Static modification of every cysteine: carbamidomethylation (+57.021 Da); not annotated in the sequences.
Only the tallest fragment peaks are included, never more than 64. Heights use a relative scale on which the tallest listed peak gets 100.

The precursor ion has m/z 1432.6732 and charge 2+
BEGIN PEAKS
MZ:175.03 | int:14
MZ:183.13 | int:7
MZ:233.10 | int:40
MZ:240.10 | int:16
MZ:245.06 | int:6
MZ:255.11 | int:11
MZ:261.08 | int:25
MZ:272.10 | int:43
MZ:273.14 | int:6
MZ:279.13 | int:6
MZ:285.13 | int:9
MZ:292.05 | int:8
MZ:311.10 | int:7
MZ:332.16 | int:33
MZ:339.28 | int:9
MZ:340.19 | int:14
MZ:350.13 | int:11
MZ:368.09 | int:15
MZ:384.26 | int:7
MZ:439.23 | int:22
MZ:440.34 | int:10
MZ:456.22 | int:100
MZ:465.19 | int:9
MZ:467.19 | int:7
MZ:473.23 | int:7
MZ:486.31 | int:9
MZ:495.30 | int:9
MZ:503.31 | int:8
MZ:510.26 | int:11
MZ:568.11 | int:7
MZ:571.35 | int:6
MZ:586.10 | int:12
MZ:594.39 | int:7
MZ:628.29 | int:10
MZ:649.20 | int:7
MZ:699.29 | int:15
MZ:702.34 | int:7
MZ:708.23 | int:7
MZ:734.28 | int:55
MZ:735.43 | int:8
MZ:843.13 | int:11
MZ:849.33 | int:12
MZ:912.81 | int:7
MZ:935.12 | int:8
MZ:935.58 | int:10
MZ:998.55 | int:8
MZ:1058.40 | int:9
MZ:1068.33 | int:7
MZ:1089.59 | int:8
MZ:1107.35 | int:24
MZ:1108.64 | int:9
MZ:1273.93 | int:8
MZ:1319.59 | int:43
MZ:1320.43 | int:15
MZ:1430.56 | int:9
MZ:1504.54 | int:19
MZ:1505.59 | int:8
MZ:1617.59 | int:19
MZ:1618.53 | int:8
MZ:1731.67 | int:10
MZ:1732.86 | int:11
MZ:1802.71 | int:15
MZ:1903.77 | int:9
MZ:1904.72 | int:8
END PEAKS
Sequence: [-17.0265]-QKGAVPYAYTANLGQPDEEDYDAIPR, probability 99%
Share of listed intensity explained: 61%; From protein: Argininosuccinate synthase (argG, Q8X9M0); Position in protein: 33-58; Protein's organism: Escherichia coli; Order taken from the database: Q1-K2, G3-A4, P6-Y9, G14-Q15, P16-D17, A23-I24
Fragment ions:
m/z 456.22: y4+
m/z 734.28: y6+
m/z 272.10: y2+
m/z 1319.59: y11+
m/z 1107.35: y9+
m/z 439.23: a5+ or y4-NH3+
m/z 1504.54: y13+
m/z 1617.59: y14+
m/z 240.10: b2+
m/z 1320.43: y11+ M+1
m/z 699.29: a7+
m/z 368.09: b4+
m/z 1802.71: y16+
m/z 175.03: y1+
m/z 340.19: a4+
m/z 849.33: y7+
m/z 1732.86: y15+ M+1
m/z 255.11: y2-NH3+
m/z 350.13: b4-H2O+
m/z 1731.67: y15+
m/z 1430.56: y12-NH3+
m/z 1903.77: y17+
m/z 735.43: y6+ M+1
m/z 1618.53: y14+ M+1
m/z 1505.59: y13+ M+1
m/z 1904.72: y17+ M+1
m/z 467.19: b5+
m/z 571.35: y5+
m/z 279.13: b3-H2O+

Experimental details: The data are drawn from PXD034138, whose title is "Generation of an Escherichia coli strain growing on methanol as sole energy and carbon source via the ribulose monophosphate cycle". Material from Escherichia coli was analysed. The study compares the proteome of an ancestral methanol-dependent Escherichia coli strain (BW25113 ΔfrmA ΔtpiA expressing mdh, hps and phi) grown on methanol plus pyruvate with that of an evolved synthetic methylotroph grown on methanol alone. Five biological replicate cultures per strain were harvested at mid-exponential phase and analysed by label-free proteomics. The sample: material: cells. Digestion enzyme: trypsin. Data acquired on Orbitrap Fusion Lumos. Expect fragment mass errors of up to 0.5 m/z.